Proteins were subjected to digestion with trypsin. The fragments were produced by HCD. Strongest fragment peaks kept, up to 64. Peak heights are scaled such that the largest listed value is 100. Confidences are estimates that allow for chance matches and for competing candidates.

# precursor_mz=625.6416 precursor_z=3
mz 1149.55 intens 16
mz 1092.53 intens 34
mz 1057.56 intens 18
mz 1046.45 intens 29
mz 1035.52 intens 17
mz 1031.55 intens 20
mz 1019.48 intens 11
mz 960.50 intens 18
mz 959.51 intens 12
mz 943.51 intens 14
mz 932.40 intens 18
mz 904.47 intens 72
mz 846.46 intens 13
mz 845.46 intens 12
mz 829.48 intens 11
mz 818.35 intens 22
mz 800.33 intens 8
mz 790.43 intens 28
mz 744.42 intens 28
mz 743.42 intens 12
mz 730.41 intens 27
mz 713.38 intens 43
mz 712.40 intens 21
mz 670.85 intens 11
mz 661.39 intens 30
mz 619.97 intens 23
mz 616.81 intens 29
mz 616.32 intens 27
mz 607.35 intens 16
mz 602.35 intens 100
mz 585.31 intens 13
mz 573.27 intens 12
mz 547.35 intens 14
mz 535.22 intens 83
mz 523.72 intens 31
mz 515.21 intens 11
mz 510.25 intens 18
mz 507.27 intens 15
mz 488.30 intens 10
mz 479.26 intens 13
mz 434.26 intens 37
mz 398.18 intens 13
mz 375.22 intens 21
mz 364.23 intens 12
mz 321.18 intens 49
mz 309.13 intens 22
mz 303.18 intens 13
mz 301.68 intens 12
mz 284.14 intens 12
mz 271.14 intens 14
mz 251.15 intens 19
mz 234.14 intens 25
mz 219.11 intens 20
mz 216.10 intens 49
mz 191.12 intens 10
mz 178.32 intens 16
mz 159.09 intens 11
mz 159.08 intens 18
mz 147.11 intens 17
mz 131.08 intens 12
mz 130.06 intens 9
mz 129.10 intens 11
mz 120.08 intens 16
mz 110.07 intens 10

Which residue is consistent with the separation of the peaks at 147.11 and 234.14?
The difference is 87.03, which corresponds to serine (S), residue mass 87.03.

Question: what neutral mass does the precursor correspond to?
1873.903 Da; that is (m/z − 1.00728) times 3.

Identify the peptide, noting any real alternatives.
1. HGNPEPWNNVQPGTLSK (almost certain, 99%)

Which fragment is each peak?
110.07,imm(H)
129.10,y1-18
131.08,internal-GT-28
147.11,y1
159.08,internal-GT
159.09,imm(W)
234.14,y2
284.14,internal-PW
301.68,y6(2+)
309.13,b3
398.18,internal-PWN
515.21,b9-17(2+)
523.72,b9(2+)
535.22,b5
573.27,b10(2+)
602.35,y6
619.97,precursor-17(3+)
670.85,y12(2+)
712.40,y7-18
713.38,y7-17
730.41,y7
818.35,b7
829.48,y8
932.40,b8
943.51,y9
1046.45,b9
1057.56,y10

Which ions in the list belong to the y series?
y1, y2, y6, y7, y8, y9, y10 and y12.

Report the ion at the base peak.
The ion observed at m/z 602.35 is y6. It represents the last 6 residues (PGTLSK), charge 1+.